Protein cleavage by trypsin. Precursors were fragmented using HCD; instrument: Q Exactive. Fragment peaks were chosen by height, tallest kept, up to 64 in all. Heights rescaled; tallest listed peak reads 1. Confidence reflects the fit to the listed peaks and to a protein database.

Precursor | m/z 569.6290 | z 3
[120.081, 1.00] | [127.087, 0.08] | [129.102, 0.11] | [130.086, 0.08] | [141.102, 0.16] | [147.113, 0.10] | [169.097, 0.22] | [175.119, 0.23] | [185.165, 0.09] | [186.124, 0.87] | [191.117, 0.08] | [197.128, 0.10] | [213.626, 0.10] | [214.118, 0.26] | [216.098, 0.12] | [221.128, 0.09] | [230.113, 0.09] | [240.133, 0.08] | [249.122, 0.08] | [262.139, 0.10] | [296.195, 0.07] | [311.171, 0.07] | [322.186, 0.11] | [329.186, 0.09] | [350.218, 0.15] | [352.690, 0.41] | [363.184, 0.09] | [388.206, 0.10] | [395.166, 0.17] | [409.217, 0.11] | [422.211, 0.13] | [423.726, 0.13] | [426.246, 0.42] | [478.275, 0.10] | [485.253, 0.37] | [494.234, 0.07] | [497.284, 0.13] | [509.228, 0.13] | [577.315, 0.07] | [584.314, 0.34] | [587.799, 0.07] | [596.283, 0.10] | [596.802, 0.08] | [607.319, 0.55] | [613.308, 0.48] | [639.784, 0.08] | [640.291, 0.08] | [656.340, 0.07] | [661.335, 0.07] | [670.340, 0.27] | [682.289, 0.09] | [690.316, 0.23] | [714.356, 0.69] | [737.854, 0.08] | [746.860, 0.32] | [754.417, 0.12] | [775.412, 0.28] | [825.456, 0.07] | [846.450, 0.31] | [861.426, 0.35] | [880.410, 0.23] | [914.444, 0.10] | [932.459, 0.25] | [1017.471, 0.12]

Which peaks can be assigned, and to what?
175.12: y1 +R
322.19: y2 +F
485.25: y3 +Y
613.31: y4 +Q
714.36: y5 +T
861.43: y6 +F
932.46: y7 +A
350.22: b3 +IVH
478.28: b5 +GA
607.32: b6 +E
352.69: b7²⁺ +P
775.41: b8 +A
388.21: b8²⁺
846.45: b9 +A
423.73: b9²⁺
596.28: y4-NH3
422.21: y6-H2O²⁺
914.44: y7-H2O
185.17: a2
141.10: int PA-CO
169.10: int PA
221.13: int FT-CO
230.11: int TQ
240.13: int PAA
249.12: int FT
395.17: int HGAE
120.08: immonium F

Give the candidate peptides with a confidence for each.
IVHGAEPAAFTQYFR
Match confidence: very strong, 99%
Close rivals: none close
Another precursor seems to contribute: HNSGTNAKPVVSFIAGLSAPPGR [z=4] - y4 426.25, y5 497.28, y6 584.31, b7 682.29, y8 754.42, y9 825.46